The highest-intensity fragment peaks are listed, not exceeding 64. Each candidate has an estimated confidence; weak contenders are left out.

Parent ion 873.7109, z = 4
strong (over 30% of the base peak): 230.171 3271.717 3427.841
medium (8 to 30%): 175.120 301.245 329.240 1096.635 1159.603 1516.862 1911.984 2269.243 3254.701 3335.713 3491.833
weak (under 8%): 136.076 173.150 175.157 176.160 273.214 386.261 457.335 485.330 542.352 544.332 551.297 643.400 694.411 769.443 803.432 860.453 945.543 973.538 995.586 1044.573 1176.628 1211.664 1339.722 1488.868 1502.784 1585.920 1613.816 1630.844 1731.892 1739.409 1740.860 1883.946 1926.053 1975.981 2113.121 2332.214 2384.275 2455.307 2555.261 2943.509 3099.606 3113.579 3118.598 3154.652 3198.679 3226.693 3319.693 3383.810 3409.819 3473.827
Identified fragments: y1 at 175.120 | y4 at 551.297 | y6 at 995.586 | y7 at 1096.635 | y8 at 1211.664 | y9 at 1339.722 | y10 at 1502.784 | y11 at 1630.844 | y12 at 1731.892 | y14 at 1975.981 | b1 at 329.240 | b2 at 386.261 | b3 at 485.330 | b4 at 542.352 | b5 at 643.400 | b6 at 803.432 | b7 at 860.453 | b8 at 973.538 | b9 at 1044.573 | b10 at 1159.603 | b11 at 1516.862 | y11-NH3 at 1613.816 | y14-CH4SO at 1911.984 | y15-CH4SO at 2269.243 | y16-CH4SO at 2384.275 | y17-CH4SO at 2455.307 | y22-CH4SO at 2943.509 | y24-CH4SO at 3099.606 | b15-CH4SO at 1926.053 | b18-CH4SO at 2332.214 | b23-CH4SO at 3154.652 | a1 at 301.245 | a3 at 457.335 | a8 at 945.543 | a11 at 1488.868 | parent at 3491.833 | int. ADK(tmt) at 544.332 | immonium Y at 136.076 | cleaved tag at 230.171
Best hit: (tmt)-VGVGTC(cam)GIADK(tmt)PM(ox)TQYQDTSK(tmt)YNVR [0.99]
Modifications: a TMT 6/10/11-plex tag on the N-terminus, carbamidomethylation on C6, a TMT 6/10/11-plex tag on K11, oxidation on M13 and a TMT 6/10/11-plex tag on K21 | Elemental formula: C142[13C]12H250N37[15N]3O47S2 | Monoisotopic mass: 3490.8157 Da | Error: -0.3 ppm | Backbone bonds with an ion: 20 of 24 | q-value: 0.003 | Protein's organism: Homo sapiens

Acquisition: organism=Homo sapiens. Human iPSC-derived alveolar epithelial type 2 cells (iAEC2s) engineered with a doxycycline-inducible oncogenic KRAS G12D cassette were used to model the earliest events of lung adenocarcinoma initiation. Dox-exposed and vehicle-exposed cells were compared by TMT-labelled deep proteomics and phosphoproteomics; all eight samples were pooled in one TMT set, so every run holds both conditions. Sample conditions: strain: iPSC line with NKX2-1 GFP and SFTPC tdTomato reporters; material: iPSC-derived alveolar epithelial type 2 cells; genotype: doxycycline-inducible KRAS G12D in AAVS1; extract: whole proteome; tmt mix: doxycycline vs vehicle. Digestion enzyme: trypsin. Acquired on Q Exactive HF-X. The software merged each recognised isotope cluster into one peak at charge 1.